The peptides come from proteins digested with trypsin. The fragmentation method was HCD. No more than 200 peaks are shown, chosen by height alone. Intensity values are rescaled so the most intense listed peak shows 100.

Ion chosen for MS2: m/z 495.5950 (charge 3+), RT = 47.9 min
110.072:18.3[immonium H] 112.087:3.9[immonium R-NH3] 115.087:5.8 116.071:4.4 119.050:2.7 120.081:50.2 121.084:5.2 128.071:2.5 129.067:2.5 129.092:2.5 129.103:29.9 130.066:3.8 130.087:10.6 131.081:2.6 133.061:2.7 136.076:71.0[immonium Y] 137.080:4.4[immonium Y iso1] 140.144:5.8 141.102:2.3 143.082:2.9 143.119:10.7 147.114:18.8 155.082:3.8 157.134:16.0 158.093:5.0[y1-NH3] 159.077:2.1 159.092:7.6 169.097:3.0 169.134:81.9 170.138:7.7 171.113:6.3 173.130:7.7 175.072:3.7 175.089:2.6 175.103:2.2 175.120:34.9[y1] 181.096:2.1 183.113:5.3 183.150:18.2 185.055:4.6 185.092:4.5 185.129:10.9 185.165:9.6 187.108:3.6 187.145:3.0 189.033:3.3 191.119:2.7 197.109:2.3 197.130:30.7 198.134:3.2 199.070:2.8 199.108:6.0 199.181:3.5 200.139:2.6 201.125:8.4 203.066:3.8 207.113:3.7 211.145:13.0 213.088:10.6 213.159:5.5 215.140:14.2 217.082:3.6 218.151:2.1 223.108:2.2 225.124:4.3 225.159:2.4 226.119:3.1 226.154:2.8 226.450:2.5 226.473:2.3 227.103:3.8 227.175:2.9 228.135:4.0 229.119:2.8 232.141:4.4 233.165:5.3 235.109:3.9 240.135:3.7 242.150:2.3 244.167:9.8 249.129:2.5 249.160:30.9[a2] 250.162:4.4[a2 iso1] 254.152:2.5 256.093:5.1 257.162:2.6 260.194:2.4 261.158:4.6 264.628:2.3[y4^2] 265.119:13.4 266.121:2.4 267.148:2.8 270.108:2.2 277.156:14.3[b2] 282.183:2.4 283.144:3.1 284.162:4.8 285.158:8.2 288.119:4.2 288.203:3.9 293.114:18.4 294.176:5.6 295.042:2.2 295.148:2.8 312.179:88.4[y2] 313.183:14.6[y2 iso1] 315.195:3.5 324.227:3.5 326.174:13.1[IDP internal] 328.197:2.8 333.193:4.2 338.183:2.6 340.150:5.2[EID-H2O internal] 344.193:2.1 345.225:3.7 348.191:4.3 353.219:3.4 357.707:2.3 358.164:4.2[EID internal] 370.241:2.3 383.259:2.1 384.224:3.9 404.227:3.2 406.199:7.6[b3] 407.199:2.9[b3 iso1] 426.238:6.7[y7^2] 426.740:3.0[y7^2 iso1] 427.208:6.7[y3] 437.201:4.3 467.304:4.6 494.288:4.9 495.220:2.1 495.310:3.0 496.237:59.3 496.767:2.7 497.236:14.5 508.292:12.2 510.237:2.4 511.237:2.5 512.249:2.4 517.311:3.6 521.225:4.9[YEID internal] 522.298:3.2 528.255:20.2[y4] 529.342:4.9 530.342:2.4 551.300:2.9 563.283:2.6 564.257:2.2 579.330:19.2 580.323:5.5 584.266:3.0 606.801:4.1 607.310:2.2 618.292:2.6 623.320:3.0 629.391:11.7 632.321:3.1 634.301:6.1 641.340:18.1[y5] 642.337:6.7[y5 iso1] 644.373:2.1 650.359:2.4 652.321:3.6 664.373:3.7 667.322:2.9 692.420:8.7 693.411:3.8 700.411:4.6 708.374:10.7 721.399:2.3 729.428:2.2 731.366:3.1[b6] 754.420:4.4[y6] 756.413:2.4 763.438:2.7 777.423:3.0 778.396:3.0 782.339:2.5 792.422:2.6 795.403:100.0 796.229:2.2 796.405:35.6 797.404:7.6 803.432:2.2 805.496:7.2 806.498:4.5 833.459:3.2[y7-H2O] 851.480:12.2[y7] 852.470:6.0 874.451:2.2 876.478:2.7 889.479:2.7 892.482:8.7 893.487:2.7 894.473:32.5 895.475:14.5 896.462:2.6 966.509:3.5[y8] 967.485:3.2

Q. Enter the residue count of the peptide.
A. It contains 12 residues.

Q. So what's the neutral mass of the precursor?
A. 1483.763 Da, i.e. (m/z − 1.00728) × 3.

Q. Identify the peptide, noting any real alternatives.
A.
- IYEIDPLLTN[Deamidated]HR: 99%

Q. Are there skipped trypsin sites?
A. Missed cleavages: none.